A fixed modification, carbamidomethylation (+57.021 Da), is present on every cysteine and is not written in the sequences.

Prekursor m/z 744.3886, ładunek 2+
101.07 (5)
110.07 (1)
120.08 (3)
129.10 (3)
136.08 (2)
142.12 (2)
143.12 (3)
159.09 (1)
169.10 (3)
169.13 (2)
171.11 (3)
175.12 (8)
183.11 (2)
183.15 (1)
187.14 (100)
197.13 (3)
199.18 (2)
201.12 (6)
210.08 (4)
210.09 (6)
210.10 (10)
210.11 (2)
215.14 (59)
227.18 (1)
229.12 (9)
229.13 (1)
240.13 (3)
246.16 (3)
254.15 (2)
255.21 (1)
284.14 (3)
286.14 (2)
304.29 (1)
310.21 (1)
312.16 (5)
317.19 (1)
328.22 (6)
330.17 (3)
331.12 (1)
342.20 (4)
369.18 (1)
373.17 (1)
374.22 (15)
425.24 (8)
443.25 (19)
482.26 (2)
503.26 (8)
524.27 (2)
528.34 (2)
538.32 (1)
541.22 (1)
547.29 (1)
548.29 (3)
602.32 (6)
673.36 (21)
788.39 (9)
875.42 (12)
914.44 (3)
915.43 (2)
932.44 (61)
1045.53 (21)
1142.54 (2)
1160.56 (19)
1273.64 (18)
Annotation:
mz,ion
175.12,y1
246.16,y2
317.19,y3
374.22,y4
503.26,y5
602.32,y6
673.36,y7
788.39,y8
875.42,y9
932.44,y10
1045.53,y11
1160.56,y12
1273.64,y13
215.14,b2
328.22,b3
443.25,b4
229.13,y2-NH3
914.44,y10-H2O
915.43,y10-NH3
1142.54,y12-H2O
197.13,b2-H2O
310.21,b3-H2O
425.24,b4-H2O
538.32,b5-H2O
187.14,a2
143.12,int(IG-CO)
171.11,int(IG)
199.18,int(IL-CO)
201.12,int(LD-CO)
227.18,int(IL)
229.12,int(LD)
286.14,int(DIG)
331.12,int(GSDA)
342.20,int(ILD)
373.17,int(DIGS)
Best hit: TILDIGSDAVEGAAR
Posterior probability: 99%
Formula: C62H106N18O24; Cleavages seen: 13 of 14; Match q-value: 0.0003; Measured neutral mass: 1486.763 Da

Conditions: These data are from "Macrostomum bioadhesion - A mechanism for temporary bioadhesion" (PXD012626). Sample organism: Macrostomum lignano. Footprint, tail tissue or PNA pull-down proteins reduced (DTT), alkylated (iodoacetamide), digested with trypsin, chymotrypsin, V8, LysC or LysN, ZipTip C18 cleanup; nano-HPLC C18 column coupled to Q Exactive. Sample details: strain: DV1. Digested with trypsin. How were the spectra acquired? On Q Exactive, using HCD.